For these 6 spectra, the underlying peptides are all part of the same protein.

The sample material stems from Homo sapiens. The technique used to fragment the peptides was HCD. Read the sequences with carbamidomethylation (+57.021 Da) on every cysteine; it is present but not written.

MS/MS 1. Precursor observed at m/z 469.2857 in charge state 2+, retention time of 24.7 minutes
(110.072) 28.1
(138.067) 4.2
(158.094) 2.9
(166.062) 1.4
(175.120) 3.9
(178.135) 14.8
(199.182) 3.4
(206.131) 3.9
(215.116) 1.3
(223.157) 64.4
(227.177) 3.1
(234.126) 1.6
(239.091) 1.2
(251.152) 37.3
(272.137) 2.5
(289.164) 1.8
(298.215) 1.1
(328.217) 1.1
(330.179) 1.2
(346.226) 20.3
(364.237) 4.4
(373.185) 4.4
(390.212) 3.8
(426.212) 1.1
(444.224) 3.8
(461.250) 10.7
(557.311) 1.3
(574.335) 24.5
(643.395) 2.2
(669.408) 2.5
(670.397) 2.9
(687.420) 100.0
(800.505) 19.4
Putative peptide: HIIIATGGR (99%)
Marked peaks:
mz,ion
175.12,y1
289.16,y3
390.21,y4
461.25,y5
574.34,y6
687.42,y7
800.51,y8
251.15,b2
364.24,b3
158.09,y1-NH3
215.12,y2-NH3
272.14,y3-NH3
373.19,y4-NH3
444.22,y5-NH3
557.31,y6-NH3
669.41,y7-H2O
670.40,y7-NH3
346.23,b3-H2O
223.16,a2
199.18,internal-II-CO
227.18,internal-II
298.22,internal-IIA
110.07,H immonium

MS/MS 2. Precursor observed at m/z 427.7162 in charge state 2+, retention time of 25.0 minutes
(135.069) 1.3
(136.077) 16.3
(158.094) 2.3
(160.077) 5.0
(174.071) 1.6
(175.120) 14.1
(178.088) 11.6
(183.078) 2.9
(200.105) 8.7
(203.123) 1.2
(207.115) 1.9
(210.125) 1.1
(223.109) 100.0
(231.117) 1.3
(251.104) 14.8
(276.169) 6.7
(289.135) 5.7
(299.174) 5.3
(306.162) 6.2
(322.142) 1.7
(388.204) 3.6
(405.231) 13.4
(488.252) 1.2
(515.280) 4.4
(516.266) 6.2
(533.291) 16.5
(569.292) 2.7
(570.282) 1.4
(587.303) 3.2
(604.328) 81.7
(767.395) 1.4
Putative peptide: SYAQVMR (99%)
Marked peaks:
mz,ion
175.12,y1
306.16,y2
405.23,y3
533.29,y4
604.33,y5
767.40,y6
251.10,b2
322.14,b3
158.09,y1-NH3
289.14,y2-NH3
388.20,y3-NH3
515.28,y4-H2O
516.27,y4-NH3
587.30,y5-NH3
223.11,a2
200.11,internal-AQ
203.12,internal-VM-CO
231.12,internal-VM
299.17,internal-AQV
136.08,Y immonium

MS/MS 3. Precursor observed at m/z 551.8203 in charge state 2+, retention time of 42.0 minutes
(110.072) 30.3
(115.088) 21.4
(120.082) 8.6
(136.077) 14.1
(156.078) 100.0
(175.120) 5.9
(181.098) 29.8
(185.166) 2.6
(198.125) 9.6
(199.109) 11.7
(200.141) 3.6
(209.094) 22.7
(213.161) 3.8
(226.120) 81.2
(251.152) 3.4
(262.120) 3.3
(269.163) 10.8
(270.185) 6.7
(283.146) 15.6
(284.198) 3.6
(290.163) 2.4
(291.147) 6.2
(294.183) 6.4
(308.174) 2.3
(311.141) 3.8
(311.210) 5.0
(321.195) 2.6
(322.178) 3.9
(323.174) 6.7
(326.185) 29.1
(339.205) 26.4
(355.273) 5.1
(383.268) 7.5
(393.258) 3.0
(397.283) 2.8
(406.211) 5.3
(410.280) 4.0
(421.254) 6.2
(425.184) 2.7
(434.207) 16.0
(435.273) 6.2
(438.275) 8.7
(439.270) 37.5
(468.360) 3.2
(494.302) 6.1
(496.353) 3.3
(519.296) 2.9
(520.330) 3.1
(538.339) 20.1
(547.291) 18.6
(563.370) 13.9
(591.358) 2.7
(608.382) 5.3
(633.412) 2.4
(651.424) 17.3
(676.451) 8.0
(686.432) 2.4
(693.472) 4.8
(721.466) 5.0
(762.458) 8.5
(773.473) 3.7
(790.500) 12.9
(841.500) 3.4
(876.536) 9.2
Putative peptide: EPPQLVLGLH (99%)
Marked peaks:
mz,ion
156.08,y1
269.16,y2
326.19,y3
439.27,y4
538.34,y5
651.42,y6
876.54,y8
251.15,y2-H2O
308.17,y3-H2O
762.46,y7-NH3
209.09,b2-H2O
434.21,b4-H2O
547.29,b5-H2O
199.11,a2
185.17,internal-LV-CO
198.13,internal-PQ-CO
213.16,internal-LV
226.12,internal-PQ
270.19,internal-VLG
284.20,internal-LGL
323.17,internal-PPQ
339.21,internal-PQL
383.27,internal-LVLG
438.28,internal-PQLV
608.38,internal-PQLVLG
110.07,H immonium

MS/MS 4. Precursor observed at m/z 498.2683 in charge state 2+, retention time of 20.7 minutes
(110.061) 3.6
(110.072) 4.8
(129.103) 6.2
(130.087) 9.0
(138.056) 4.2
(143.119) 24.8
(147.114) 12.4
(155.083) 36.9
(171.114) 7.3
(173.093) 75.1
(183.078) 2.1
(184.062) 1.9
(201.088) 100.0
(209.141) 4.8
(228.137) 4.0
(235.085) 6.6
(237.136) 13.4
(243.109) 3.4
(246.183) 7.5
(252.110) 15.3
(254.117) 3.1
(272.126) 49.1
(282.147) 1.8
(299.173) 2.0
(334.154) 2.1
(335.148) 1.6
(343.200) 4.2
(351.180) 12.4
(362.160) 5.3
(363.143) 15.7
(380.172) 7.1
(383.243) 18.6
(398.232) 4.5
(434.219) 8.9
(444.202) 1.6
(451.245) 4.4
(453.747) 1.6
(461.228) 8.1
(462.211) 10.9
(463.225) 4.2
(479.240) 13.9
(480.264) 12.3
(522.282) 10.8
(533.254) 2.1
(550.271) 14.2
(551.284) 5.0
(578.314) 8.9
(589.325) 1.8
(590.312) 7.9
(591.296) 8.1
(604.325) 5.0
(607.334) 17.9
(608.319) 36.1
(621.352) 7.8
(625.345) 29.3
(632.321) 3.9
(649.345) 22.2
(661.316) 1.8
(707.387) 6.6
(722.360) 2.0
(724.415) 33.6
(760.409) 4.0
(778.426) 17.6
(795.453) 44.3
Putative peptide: AEAVQNHVK (99%)
Marked peaks:
mz,ion
147.11,y1
246.18,y2
383.24,y3
625.35,y5
724.42,y6
795.45,y7
398.23,y7++
201.09,b2
272.13,b3
129.10,y1-H2O
130.09,y1-NH3
480.26,y4-NH3
608.32,y5-NH3
707.39,y6-NH3
778.43,y7-NH3
453.75,y8-H2O++
183.08,b2-H2O
254.12,b3-H2O
173.09,a2
143.12,internal-AV-CO
171.11,internal-AV
209.14,internal-HV-CO
228.14,internal-VQ
237.14,internal-HV
243.11,internal-QN
252.11,internal-NH
299.17,internal-AVQ
351.18,internal-NHV
380.17,internal-QNH
479.24,internal-VQNH
110.07,H immonium

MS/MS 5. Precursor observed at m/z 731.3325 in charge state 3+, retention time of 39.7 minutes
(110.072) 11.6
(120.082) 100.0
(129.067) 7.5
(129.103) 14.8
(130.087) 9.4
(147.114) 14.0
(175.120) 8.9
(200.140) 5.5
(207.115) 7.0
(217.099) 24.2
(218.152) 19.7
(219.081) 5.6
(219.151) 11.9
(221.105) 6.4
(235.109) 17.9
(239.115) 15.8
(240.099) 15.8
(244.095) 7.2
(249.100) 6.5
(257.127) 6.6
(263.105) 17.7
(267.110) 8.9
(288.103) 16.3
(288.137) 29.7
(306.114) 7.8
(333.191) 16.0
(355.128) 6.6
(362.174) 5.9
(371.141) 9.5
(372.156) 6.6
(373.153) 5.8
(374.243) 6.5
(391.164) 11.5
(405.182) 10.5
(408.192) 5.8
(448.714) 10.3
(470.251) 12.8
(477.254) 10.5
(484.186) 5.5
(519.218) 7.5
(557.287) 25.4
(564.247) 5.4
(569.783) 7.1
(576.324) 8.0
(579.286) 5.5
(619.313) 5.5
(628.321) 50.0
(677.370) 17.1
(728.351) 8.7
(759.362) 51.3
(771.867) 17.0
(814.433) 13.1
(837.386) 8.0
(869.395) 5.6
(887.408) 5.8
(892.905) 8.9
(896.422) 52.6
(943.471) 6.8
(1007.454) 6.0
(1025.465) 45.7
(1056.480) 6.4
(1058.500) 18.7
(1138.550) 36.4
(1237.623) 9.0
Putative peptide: FDQQMSSMVIEHMASHGTR (99%)
Marked peaks:
mz,ion
175.12,y1
333.19,y3
470.25,y4
557.29,y5
628.32,y6
759.36,y7
896.42,y8
448.71,y8++
1025.47,y9
1138.55,y10
569.78,y10++
1237.62,y11
619.31,y11++
728.35,y13++
771.87,y14++
837.39,y15++
263.11,b2
391.16,b3
1007.45,y9-H2O
892.91,y16-NH3++
373.15,b3-H2O
235.11,a2
219.08,internal-MS
239.12,internal-EH-CO
244.10,internal-DQ
249.10,internal-EH-H2O
257.13,internal-QQ
267.11,internal-EH
288.10,internal-MSS-H2O
306.11,internal-MSS
372.16,internal-DQQ
405.18,internal-SSMV
110.07,H immonium
120.08,F immonium

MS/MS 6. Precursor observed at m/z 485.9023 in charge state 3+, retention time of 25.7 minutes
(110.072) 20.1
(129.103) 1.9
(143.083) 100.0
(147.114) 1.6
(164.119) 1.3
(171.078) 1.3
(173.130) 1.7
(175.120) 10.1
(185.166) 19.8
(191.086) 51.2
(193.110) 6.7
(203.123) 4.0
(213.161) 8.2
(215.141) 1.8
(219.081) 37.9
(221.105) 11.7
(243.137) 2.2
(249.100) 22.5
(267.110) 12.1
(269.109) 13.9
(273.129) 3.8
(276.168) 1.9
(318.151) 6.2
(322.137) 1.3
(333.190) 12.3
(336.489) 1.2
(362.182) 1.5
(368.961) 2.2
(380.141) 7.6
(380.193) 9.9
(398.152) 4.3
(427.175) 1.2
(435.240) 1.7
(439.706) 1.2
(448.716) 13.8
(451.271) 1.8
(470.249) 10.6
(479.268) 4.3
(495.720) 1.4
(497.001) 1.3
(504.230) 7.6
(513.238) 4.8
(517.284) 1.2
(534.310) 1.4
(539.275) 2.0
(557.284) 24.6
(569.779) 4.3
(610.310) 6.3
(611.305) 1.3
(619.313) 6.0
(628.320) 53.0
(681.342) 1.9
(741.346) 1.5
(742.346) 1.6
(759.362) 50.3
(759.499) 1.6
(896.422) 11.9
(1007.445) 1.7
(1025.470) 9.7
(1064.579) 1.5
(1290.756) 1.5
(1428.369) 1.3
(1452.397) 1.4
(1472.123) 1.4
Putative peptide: SMVIEHMASHGTR (99%)
Marked peaks:
mz,ion
175.12,y1
276.17,y2
333.19,y3
470.25,y4
557.28,y5
628.32,y6
759.36,y7
896.42,y8
448.72,y8++
1025.47,y9
513.24,y9++
569.78,y10++
619.31,y11++
219.08,b2
318.15,b3
539.28,y5-H2O
610.31,y6-H2O
741.35,y7-H2O
439.71,y8-H2O++
504.23,y9-H2O++
191.09,a2
185.17,internal-VI-CO
213.16,internal-VI
215.14,internal-IE-CO
243.14,internal-IE
249.10,internal-EH-H2O
267.11,internal-EH
269.11,internal-HM
362.18,internal-IEH-H2O
380.14,internal-EHM-H2O
380.19,internal-IEH
398.15,internal-EHM
479.27,internal-VIEH
110.07,H immonium

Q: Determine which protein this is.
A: Thioredoxin reductase 2, mitochondrial (TXNRD2, Q9NNW7).

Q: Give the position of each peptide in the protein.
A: AEAVQNHVK (129-137), HIIIATGGR (183-191), FDQQMSSMVIEHMASHGTR (256-274), SMVIEHMASHGTR (262-274), EPPQLVLGLH (455-464), SYAQVMR (486-492).

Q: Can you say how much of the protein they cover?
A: 10%, that is 54 of 524 residues.